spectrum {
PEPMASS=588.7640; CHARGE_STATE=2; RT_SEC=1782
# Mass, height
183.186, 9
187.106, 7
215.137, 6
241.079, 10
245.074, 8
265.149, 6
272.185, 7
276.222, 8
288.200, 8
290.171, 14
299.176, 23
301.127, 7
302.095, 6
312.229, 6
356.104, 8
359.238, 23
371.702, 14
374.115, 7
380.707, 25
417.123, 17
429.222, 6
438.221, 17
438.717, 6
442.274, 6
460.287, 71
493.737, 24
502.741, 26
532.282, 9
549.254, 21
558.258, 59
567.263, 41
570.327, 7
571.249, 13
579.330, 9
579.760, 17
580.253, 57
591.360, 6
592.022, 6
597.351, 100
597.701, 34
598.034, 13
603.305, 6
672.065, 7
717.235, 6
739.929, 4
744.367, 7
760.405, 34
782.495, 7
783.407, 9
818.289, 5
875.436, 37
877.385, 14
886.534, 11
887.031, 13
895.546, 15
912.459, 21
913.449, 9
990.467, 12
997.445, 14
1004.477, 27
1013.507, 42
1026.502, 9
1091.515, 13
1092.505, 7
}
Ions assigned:
- 288.200: y(2)
- 359.238: y(3)
- 460.287: y(4)
- 597.351: y(5)
- 299.176: y(5) 2+
- 760.405: y(6)
- 380.707: y(6) 2+
- 875.436: y(7)
- 438.221: y(7) 2+
- 1004.477: y(8)
- 502.741: y(8) 2+
- 302.095: b(2)
- 417.123: b(3)
- 717.235: b(5)
- 818.289: b(6)
- 442.274: y(4)-H2O
- 579.330: y(5)-H2O
- 290.171: y(5)-H2O 2+
- 371.702: y(6)-H2O 2+
- 493.737: y(8)-H2O 2+
- 579.760: parent-H2O 2+
- 580.253: parent-NH3 2+
- 245.074: int. ED
- 301.127: int. YH
Proposed peptide: [Carbamyl]-EEDYHTALR
Reliability: 99%
Mods: carbamylation on the N-terminus
Formula: C49H73N15O19
Bond coverage: 7 of 8
Protein's organism: Homo sapiens
Neutral mass: 1175.513 Da
Order not fixed by the main ion series: L8-R9

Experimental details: Sample: Homo sapiens. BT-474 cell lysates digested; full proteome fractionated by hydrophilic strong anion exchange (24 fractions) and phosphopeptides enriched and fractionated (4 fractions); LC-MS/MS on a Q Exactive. Sample conditions: strain: BT-474; material: cultured breast cancer cells; extract: full proteome, hydrophilic strong anion exchange fractionation; fraction: 20. The digest was prepared with trypsin. Method used for fragmentation: HCD.